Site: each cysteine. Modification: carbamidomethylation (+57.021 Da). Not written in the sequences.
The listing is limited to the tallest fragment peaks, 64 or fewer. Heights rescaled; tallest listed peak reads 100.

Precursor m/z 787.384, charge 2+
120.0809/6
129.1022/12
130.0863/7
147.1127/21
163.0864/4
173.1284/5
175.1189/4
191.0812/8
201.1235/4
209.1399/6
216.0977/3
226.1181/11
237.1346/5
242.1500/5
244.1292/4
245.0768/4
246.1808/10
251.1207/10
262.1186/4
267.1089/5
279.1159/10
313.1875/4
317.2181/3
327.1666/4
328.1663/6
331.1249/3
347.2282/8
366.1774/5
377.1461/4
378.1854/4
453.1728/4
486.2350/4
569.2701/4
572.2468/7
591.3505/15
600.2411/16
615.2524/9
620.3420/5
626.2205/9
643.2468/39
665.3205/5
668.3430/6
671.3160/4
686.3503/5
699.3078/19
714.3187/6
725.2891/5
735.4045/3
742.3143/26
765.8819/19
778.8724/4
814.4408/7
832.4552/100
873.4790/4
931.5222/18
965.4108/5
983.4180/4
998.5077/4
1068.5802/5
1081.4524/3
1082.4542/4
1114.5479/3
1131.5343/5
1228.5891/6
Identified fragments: 147.1127 is y1 +K, 246.1808 is y2 +V, 347.2282 is y3 +T, 591.3505 is y5 +PF, 735.4045 is y7 +GS, 832.4552 is y8 +P, 931.5222 is y9 +V, 1068.5802 is y10 +H, 191.0812 is b1 +(+43.01)-F, 262.1186 is b2 +A, 377.1461 is b3 +D, 643.2468 is b5 +EH, 742.3143 is b6 +V, 983.4180 is b9 +PGS, 129.1022 is y1-H2O, 130.0863 is y1-NH3, 814.4408 is y8-H2O, 965.4108 is b9-H2O, 163.0864 is a1, 615.2524 is a5, 714.3187 is a6, 778.8724 is precursor-NH3 2+, 173.1284 is int TV-CO, 201.1235 is int TV, 209.1399 is int HV-CO, 237.1346 is int HV, 245.0768 is int DE, 267.1089 is int EH, 366.1774 is int EHV, 453.1728 is int ADEH, 486.2350 is int PGSPF, 120.0809 is imm. F
Top hit: (+43.01)-FADEHVPGSPFTVK - 0.90
Formula: C72H104N18O22
Matched intensity: 64%
Species: Homo sapiens
Measured neutral mass: 1572.753 Da

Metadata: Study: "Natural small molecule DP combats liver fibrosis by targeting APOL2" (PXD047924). The origin of the sample is Homo sapiens. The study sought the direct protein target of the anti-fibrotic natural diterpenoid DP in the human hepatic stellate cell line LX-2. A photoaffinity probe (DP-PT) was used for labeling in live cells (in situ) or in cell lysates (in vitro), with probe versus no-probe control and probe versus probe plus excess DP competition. Conditions of this sample: strain: LX-2; material: hepatic stellate cells (live-cell labeling); comparison: 10 µM DP-PT probe versus no-probe control. enzyme=trypsin. MS instrument: Q Exactive | fragmentation: HCD.